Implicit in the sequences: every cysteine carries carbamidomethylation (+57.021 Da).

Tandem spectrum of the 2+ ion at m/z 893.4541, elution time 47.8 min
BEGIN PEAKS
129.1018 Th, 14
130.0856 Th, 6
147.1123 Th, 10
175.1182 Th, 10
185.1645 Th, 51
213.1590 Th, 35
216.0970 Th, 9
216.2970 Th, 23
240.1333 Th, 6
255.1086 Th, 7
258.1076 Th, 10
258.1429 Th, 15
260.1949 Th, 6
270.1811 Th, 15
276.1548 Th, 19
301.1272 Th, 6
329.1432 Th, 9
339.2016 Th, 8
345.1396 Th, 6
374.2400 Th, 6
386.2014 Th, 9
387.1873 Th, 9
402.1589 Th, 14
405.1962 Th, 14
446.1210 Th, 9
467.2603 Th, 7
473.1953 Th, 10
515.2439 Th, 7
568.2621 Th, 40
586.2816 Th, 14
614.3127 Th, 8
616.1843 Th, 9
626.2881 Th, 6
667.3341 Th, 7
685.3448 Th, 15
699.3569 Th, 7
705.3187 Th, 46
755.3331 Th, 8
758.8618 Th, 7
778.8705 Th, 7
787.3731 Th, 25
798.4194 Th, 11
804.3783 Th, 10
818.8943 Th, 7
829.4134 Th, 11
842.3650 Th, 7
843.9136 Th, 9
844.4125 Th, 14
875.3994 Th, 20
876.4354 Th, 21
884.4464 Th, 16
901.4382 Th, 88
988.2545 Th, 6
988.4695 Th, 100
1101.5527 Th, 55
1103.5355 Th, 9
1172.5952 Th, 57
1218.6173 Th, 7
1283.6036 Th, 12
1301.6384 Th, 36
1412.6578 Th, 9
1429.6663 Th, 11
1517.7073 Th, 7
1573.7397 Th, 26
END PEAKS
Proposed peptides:
- VLGSQEALSPVHYEEK	0.99
PTMs: none
Molecular formula: C79H124N20O27
Calculated mass: 1784.8945 Da
Mass error: -0.5 ppm
Matched intensity: 79%
Bonds covered: 14 of 15
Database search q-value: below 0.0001
Peak labels:
147.1123  y1
276.1548  y2
405.1962  y3
568.2621  y4
705.3187  y5
804.3783  y6
901.4382  y7
988.4695  y8
1101.5527  y9
1172.5952  y10
1301.6384  y11
758.8618  y13^2
1573.7397  y14
787.3731  y14^2
843.9136  y15^2
213.1590  b2
270.1811  b3
614.3127  b6
685.3448  b7
129.1018  y1-H2O
130.0856  y1-NH3
258.1429  y2-H2O
387.1873  y3-H2O
1283.6036  y11-H2O
1412.6578  y12-NH3
778.8705  y14-NH3^2
339.2016  b4-H2O
467.2603  b5-H2O
667.3341  b7-H2O
185.1645  a2
884.4464  precursor-H2O^2
216.0970  int(SQ)
258.1076  int(QE)
301.1272  int(HY)
329.1432  int(QEA)
345.1396  int(SQE)
386.2014  int(LGSQ)
402.1589  int(GSQE)
626.2881  int(PVHYE)
755.3331  int(PVHYEE)
844.4125  y15^2 iso1

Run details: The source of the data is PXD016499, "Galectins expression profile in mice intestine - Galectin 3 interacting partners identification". The sample analysed here came from Mus musculus. The enzyme used for digestion was trypsin. Fragmentation was done with HCD.